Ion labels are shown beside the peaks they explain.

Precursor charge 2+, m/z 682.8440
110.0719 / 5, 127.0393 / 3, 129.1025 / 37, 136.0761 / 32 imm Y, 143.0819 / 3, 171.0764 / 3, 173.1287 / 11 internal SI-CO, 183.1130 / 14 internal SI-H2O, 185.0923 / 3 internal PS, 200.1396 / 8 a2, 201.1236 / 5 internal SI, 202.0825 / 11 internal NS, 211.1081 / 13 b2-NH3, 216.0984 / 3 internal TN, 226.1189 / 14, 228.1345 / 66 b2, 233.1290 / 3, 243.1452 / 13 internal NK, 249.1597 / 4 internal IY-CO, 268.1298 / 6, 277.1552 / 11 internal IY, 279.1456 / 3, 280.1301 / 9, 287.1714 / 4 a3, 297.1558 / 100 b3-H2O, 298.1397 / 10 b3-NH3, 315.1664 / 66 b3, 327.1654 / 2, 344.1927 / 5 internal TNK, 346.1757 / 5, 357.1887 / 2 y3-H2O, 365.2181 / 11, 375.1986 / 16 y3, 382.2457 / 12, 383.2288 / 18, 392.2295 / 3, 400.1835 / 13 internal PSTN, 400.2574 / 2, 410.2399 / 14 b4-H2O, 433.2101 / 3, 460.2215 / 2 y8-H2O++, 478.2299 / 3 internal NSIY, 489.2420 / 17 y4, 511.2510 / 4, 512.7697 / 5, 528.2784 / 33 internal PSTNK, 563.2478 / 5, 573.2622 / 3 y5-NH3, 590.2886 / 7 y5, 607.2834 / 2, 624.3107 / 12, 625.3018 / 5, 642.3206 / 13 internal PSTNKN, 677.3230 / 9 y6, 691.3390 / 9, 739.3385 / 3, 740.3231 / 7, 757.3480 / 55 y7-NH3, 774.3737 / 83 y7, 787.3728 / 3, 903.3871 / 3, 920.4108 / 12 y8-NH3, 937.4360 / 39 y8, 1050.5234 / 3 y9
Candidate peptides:
1. LNSIYPSTNKNN - confident, 99%
Mods: none
Chemical formula: C58H93N17O21
Monoisotopic mass: 1363.6732 Da
Explained intensity: 78%
Cleavages seen: 8 of 11
Protein match: Glycosyl hydrolase family 13 catalytic domain-containing protein (A0A913XXK1)
Protein positions: 115-126
Protein's organism: Exaiptasia diaphana
Specificity: one end was not made by the enzyme

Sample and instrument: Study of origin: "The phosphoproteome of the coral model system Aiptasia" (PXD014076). The sample analysed here came from Exaiptasia diaphana. Conditions of this sample: material: whole anemones; extract: TiO2 phosphopeptide enrichment after high pH fractionation. Digest: trypsin. Fragments with a clear isotope pattern were recalculated as singly charged ions.